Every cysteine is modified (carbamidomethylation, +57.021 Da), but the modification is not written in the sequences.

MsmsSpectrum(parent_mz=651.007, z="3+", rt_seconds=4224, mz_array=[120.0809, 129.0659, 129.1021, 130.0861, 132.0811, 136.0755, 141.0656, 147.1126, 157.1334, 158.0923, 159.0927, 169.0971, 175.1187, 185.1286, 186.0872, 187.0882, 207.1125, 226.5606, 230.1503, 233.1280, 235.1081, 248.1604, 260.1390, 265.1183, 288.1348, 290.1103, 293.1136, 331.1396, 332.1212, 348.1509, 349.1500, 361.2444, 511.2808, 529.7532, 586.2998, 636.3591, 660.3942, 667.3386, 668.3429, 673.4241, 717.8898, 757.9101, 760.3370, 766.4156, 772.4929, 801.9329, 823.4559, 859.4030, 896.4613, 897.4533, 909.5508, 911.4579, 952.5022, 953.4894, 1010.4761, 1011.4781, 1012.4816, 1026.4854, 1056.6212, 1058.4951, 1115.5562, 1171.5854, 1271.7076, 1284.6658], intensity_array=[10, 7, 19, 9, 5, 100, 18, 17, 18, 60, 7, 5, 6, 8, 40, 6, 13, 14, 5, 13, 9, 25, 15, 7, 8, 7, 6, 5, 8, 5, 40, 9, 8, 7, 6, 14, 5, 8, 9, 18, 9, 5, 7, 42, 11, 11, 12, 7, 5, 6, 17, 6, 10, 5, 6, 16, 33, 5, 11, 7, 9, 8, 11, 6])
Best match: NAYAPYSQFHVGAALLTK, probability 99%
Molecular formula: C91H135N23O25
Calculated monoisotopic mass: 1949.9999 Da
Matched intensity: 63%
Cleavages seen: 12 of 17
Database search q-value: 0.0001
From protein: Cytidine deaminase (Ferpe_1129, H9UCI7)
Identified fragments: 120.08 is immonium F | 129.07 is int(GA) | 129.10 is y1-H2O | 130.09 is y1-NH3 | 136.08 is immonium Y | 147.11 is y1 | 158.09 is a2 | 169.10 is int(AP) | 186.09 is b2 | 187.09 is b2 M+1 | 207.11 is int(AY-CO) | 230.15 is y2-H2O | 235.11 is int(AY) | 248.16 is y2 | 331.14 is b3-H2O | 332.12 is b3-NH3 | 349.15 is b3 | 361.24 is y3 | 636.36 is y12^2 | 673.42 is y7 | 717.89 is y13^2 | 757.91 is y14-NH3^2 | 760.34 is int(PYSQFH) | 766.42 is y14^2 | 772.49 is y8 | 801.93 is y15^2 | 909.55 is y9 | 1056.62 is y10 | 1271.71 is y12
Further peaks fit a co-eluting peptide: ALYEYSLELAK [z=2] - 185.13 is b2 | 660.39 is y6 | 823.46 is y7 | 952.50 is y8 | 1115.56 is y9

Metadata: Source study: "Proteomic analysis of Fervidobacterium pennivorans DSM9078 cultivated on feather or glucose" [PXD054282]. organism=Fervidobacterium pennivorans DSM 9078. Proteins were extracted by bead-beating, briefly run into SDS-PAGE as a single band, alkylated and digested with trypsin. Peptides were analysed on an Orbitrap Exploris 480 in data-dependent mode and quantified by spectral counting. Sample details: strain: DSM 9078; genome: CP003260. Proteolytic enzyme: trypsin. The mass spectrometer was Orbitrap Exploris 480.